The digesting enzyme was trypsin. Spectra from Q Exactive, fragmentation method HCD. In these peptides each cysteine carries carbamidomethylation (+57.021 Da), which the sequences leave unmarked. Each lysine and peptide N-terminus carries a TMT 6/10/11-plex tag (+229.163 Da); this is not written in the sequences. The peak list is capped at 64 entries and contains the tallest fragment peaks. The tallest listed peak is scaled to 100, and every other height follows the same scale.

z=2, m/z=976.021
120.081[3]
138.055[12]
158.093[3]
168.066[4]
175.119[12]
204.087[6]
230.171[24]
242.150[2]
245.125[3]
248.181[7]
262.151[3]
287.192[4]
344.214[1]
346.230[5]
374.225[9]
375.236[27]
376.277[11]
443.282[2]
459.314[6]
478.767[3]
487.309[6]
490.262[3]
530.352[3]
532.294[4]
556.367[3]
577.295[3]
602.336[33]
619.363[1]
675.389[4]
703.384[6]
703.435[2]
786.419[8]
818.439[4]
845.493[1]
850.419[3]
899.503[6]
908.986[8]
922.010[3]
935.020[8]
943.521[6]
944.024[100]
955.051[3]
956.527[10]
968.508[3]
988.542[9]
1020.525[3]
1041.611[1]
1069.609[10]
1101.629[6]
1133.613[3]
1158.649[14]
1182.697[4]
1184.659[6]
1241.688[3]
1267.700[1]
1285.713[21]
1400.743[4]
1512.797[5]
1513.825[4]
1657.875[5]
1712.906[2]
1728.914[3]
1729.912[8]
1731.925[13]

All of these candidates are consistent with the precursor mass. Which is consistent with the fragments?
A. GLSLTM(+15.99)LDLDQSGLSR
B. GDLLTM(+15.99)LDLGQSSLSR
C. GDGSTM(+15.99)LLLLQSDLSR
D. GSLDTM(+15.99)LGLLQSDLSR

Option: D; peptide: GSLDTM(+15.99)LGLLQSDLSR.

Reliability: 99%
Fragment assignments:
944.024  p-CH4SO(2+)
602.336  b(4)
375.236  y(3)
230.171  whole tag
1285.713  y(12)-CH4SO
175.119  y(1)
956.527  b(8)-CH4SO
1069.609  b(9)-CH4SO
374.225  b(2)
988.542  y(9)
786.419  b(6)-CH4SO
459.314  a(3)
1101.629  y(10)
1184.659  y(11)-CH4SO
703.384  b(5)
487.309  b(3)
899.503  b(7)-CH4SO
346.230  a(2)
287.192  b(1)
1182.697  b(10)-CH4SO
1400.743  y(13)-CH4SO
818.439  y(7)
1513.825  y(14)-CH4SO
675.389  a(5)
1133.613  b(9)
490.262  y(4)
1020.525  b(8)
577.295  y(5)
850.419  b(6)
245.125  y(2)-NH3
158.093  y(1)-NH3
262.151  y(2)